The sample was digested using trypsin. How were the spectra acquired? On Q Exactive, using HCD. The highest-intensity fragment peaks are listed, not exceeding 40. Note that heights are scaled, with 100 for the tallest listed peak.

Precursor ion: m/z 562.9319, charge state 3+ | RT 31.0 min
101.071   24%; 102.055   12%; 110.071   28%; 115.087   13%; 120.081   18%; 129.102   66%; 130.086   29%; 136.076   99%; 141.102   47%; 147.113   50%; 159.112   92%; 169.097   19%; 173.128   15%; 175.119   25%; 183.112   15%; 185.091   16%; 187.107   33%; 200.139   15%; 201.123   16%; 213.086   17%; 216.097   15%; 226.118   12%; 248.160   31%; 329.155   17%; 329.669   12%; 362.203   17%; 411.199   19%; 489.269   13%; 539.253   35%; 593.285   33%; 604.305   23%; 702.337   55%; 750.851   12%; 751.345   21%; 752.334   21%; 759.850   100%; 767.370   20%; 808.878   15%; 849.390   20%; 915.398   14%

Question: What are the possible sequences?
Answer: {"APDGRPYYYNQNTK": "99%"}

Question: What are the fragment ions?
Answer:
147.113  y1
248.160  y2
362.203  y3
604.305  y5
767.370  y6
702.337  y11 2+
759.850  y12 2+
539.253  y13 3+
169.097  b2
129.102  y1-H2O
130.086  y1-NH3
750.851  y12-H2O 2+
141.102  a2
185.091  internal PD-CO
213.086  internal PD
216.097  internal NT
329.155  internal DGR
101.071  imm. Q
136.076  imm. Y
751.345  y12-H2O 2+ isotope